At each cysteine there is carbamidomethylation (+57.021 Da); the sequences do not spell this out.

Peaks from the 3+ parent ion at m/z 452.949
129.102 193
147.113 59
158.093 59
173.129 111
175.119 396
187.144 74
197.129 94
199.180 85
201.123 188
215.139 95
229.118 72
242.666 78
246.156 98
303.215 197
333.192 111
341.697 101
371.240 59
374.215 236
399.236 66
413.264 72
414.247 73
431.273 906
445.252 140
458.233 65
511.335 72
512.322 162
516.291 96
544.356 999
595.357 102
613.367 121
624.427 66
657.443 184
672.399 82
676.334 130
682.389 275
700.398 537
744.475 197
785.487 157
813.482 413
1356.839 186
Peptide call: IRELTSLIQKR
Probability correct: 99%
Chemical formula: C59H109N19O17; Monoisotopic mass: 1355.8249 Da; Intensity explained: 79%; From protein: 40S ribosomal protein S3 (BJF96_g4548, A0A2J8CNG2); Species: Verticillium dahliae; Observed mass: 1355.825 Da; Order taken from the database: I1-E3
Peak labels:
ion	m/z
y1-NH3	158.093
internal SL-CO	173.129
y1	175.119
internal LT-CO	187.144
internal LT-H2O	197.129
internal SL	201.123
internal LT	215.139
y2	303.215
b6-H2O++	341.697
a3	371.240
b3	399.236
y3-H2O	413.264
y3-NH3	414.247
y3	431.273
b4	512.322
y4	544.356
b5-H2O	595.357
b5	613.367
y5	657.443
b6-H2O	682.389
b6	700.398
y6	744.475
a7	785.487
b7	813.482
precursor	1356.839

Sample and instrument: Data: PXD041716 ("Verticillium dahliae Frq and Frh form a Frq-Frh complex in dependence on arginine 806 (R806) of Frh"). This one is from Verticillium dahliae JR2. Sample conditions: strain: JR2; material: mycelium; medium: simulated xylem medium; time: 2 days; extract: GFP pull-down eluate. For digestion, trypsin was used. The data come from Q Exactive HF. These are deconvoluted peaks, so an ion of higher charge, the precursor included, can appear at its 1+ m/z.